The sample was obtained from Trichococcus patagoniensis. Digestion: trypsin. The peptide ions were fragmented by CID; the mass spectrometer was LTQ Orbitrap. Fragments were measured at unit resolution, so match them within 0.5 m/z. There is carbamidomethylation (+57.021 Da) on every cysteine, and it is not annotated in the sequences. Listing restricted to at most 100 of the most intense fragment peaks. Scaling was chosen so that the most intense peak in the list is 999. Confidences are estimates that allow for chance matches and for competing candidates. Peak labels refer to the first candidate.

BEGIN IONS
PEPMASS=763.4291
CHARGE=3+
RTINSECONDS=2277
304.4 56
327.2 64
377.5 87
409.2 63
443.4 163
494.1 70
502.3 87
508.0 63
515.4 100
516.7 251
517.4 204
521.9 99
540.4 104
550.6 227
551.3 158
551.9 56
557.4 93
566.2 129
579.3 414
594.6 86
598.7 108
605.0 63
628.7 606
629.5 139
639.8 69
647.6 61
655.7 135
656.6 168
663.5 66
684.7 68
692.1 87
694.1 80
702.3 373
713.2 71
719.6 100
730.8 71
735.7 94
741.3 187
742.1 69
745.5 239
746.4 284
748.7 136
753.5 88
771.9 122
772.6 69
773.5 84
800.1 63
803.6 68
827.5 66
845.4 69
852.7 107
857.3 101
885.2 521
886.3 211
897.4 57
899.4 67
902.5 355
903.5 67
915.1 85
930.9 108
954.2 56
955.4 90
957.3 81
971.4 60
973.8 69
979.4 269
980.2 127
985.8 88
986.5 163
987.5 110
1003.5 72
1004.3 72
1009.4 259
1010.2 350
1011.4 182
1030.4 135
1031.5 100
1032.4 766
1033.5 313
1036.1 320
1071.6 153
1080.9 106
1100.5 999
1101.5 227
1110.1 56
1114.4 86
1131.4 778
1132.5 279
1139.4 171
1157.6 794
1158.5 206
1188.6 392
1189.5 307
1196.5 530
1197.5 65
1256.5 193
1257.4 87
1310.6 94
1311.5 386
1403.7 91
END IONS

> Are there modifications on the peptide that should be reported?
No modification to report.

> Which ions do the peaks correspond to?
y7 = 746.4, y8 = 845.4, y9 = 902.5, y10 = 1003.5, y10++ = 502.3, y11 = 1100.5, y11++ = 550.6, y12 = 1157.6, y12++ = 579.3, y13 = 1256.5, y13++ = 628.7, y14 = 1403.7, y14++ = 702.3, y20++ = 1009.4, b8 = 885.2, b8++ = 443.4, b9 = 1032.4, b9++ = 516.7, b10 = 1131.4, b10++ = 566.2, b11 = 1188.6, b11++ = 594.6, b15++ = 771.9, b18++ = 915.1, b19++ = 979.4, b20++ = 1036.1, b21++ = 1071.6, y8-H2O = 827.5, y10-NH3 = 986.5, b8 13C = 886.3, y9 13C = 903.5, y10-NH3 13C = 987.5, b9 13C = 1033.5, y11 13C = 1101.5, b10 13C = 1132.5, y12 13C = 1158.5, b11 13C = 1189.5, y13 13C = 1257.4

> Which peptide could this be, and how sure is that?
{"NRPIGSFLFVGPTGVGKTELAK": "99%"}